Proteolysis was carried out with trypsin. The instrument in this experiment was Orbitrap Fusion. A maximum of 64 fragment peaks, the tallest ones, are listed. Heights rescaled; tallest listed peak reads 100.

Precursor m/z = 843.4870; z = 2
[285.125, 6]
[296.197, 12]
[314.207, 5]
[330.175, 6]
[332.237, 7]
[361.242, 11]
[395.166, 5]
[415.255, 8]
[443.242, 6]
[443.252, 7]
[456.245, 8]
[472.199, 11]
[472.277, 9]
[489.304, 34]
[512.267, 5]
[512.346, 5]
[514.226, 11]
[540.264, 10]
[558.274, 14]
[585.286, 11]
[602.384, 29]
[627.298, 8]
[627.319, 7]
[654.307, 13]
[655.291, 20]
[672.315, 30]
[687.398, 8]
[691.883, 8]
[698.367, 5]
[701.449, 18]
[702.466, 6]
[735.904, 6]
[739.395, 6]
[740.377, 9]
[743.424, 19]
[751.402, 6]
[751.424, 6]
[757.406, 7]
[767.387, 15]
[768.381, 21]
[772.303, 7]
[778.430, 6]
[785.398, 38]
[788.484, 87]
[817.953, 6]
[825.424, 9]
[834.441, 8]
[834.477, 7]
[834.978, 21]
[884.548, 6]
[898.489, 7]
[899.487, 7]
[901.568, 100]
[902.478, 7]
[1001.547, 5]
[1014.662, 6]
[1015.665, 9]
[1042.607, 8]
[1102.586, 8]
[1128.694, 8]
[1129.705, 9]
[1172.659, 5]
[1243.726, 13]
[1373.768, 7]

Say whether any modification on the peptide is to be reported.
None to report.

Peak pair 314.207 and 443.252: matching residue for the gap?
The gap comes to 129.045. The residue that fits is glutamate (E), residue mass 129.043.

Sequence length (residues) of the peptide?
Residues: 15.

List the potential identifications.
LSIEDNILSVLQLTK - near certain

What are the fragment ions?
  361.24 y3
  489.30 y4
  602.38 y5
  701.45 y6
  788.48 y7
  901.57 y8
  1014.66 y9
  1128.69 y10
  1243.73 y11
  743.42 y13^2+
  314.21 b3
  443.25 b4
  558.27 b5
  672.32 b6
  785.40 b7
  898.49 b8
  472.28 y4-NH3
  884.55 y8-NH3
  778.43 y14-NH3^2+
  296.20 b3-H2O
  540.26 b5-H2O
  654.31 b6-H2O
  655.29 b6-NH3
  767.39 b7-H2O
  768.38 b7-NH3
  415.26 a4
  757.41 a7
  834.48 parent-H2O^2+
  834.98 parent-NH3^2+
  456.25 internal DNIL
  472.20 internal IEDN
  899.49 b8 13C
  1129.71 y10 13C

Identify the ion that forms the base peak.
The peak at m/z 901.568 is y8: the last 8 residues (LSVLQLTK), charge 1+.

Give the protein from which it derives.
ABC transporter-like protein (lptB_1, A0A1G5JCM5, Flavobacterium anhuiense), residues 92 to 106.

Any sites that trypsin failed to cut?
Missed cleavages: none.

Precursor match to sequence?
Compared with the calculated m/z (843.4878), the error amounts to -1.0 ppm.